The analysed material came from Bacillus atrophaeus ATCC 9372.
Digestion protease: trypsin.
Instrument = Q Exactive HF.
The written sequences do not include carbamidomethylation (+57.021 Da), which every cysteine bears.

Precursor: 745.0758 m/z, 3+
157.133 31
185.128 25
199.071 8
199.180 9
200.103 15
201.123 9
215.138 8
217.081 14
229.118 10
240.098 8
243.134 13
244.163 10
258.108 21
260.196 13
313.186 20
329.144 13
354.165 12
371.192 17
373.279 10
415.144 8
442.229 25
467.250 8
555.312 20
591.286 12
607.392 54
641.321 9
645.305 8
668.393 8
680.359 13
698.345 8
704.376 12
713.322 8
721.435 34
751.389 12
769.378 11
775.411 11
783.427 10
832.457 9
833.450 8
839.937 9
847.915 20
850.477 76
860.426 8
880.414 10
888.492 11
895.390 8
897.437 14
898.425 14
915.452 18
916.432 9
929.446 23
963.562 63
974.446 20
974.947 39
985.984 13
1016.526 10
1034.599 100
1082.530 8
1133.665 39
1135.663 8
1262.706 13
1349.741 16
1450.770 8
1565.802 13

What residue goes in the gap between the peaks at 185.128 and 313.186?
They sit 128.058 apart, and that matches glutamine (Q) (residue mass 128.059).

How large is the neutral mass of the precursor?
2232.206 Da, from (m/z − 1.00728) × 3.

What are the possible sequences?
LAQELLDTSEVAIENPHLIK (near certain, 99%)

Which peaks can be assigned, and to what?
* 157.13 = a2
* 185.13 = b2
* 199.07 = int. DT-H2O
* 200.10 = int. AQ
* 201.12 = int. LD-CO
* 215.14 = int. EL-CO
* 217.08 = int. DT
* 229.12 = int. LD
* 240.10 = int. QE-H2O
* 243.13 = int. EL
* 258.11 = int. QE
* 260.20 = y2
* 313.19 = b3
* 329.14 = int. AQE
* 371.19 = int. QEL
* 373.28 = y3
* 442.23 = b4
* 555.31 = b5
* 607.39 = y5
* 668.39 = b6
* 721.44 = y6
* 783.43 = b7
* 833.45 = y7-NH3
* 850.48 = y7
* 963.56 = y8
* 1016.53 = y18-NH3²⁺
* 1034.60 = y9
* 1082.53 = b10-H2O
* 1133.67 = y10
* 1262.71 = y11
* 1349.74 = y12
* 1565.80 = y14

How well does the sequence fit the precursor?
The theoretical value, m/z 745.0740, yields a relative error of +2.4 ppm.

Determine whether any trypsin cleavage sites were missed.
There are none.

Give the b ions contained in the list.
b2, b3, b4, b5, b6 and b7.

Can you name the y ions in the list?
y2, y3, y5, y6, y7, y8, y9, y10, y11, y12 and y14.